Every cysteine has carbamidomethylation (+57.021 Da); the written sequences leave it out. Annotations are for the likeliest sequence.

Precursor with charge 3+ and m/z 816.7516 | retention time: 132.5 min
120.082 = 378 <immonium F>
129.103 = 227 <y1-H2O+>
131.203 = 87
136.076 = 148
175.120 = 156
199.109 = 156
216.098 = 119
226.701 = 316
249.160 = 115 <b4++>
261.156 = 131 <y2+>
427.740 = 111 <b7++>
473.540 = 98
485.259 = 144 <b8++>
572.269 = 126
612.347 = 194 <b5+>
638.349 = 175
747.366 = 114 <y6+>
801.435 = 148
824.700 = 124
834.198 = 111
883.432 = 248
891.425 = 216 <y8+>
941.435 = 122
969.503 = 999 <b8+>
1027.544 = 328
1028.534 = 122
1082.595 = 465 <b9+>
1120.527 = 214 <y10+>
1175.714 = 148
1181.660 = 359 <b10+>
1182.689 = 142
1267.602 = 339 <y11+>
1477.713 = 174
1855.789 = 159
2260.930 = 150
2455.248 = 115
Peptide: RQVLDLEDLVFTQGSHFMANK, probability 99%
Mods: none; Formula: C108H170N30O33S; Monoisotopic mass: 2447.2267 Da; Bonds covered: 10 of 20; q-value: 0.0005; Protein match: U5 small nuclear ribonucleoprotein 200 kDa helicase (SNRNP200, O75643); Taxon: Homo sapiens; Precursor neutral mass: 2447.233 Da

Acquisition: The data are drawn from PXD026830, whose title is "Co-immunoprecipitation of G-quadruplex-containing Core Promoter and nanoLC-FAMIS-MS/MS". The material is from Homo sapiens. Experimental condition: strain: HEK293T; material: nuclear extract; extract: pull-down with biotinylated G4-containing core promoter DNA; treatment: vehicle (DMSO). Cleavage enzyme: trypsin. The peptide ions were fragmented by HCD; the mass spectrometer was Orbitrap Exploris 480.